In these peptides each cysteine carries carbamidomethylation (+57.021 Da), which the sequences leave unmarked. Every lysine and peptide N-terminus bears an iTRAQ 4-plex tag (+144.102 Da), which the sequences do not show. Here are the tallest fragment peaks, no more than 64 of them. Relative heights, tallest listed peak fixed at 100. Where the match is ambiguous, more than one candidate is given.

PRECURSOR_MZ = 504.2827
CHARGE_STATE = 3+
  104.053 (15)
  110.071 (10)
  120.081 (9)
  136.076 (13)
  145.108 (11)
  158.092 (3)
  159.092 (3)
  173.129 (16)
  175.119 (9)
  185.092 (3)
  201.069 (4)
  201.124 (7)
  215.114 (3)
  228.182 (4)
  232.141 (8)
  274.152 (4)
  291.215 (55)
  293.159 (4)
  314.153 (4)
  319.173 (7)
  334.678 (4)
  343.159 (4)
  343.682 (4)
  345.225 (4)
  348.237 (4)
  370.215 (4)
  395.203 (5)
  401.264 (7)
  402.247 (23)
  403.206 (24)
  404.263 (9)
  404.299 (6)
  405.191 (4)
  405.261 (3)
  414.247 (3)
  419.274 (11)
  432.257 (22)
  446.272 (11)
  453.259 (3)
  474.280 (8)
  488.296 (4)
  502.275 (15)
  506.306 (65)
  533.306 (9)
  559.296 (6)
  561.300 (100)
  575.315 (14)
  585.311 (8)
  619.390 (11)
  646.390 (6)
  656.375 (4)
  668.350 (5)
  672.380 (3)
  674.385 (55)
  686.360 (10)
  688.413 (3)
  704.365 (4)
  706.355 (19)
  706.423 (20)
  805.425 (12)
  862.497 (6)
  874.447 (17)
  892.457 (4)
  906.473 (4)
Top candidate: SSLELMSLSQK
Confidence in the match: 99%
PTMs: only the fixed ones
Precursor error: -3.5 ppm
Share of listed intensity explained: 67%
Backbone bonds with an ion: 10 of 10
Organism: Mus musculus
Observed mass: 1509.826 Da
Marked peaks:
imm M 104.053
cleaved tag 145.108
int. SL-28 173.129
int. SL 201.124
b1 232.141
y1 291.215
b2 319.173
y2-18 401.264
y2-17 402.247
a3 404.263
b3-18 414.247
y2 419.274
b3 432.257
y3-18 488.296
y3 506.306
a4 533.306
b4 561.300
y4 619.390
a5 646.390
b5-18 656.375
b5 674.385
y5-18 688.413
y5 706.423
b6 805.425
b7-18 874.447
b7 892.457

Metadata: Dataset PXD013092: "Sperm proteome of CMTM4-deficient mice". The sample under study is from Mus musculus. Sample conditions: material: sperm; itraq mix: Cmtm4 knockout and wild type. Protein digestion was performed with trypsin. Acquisition instrument: Q Exactive.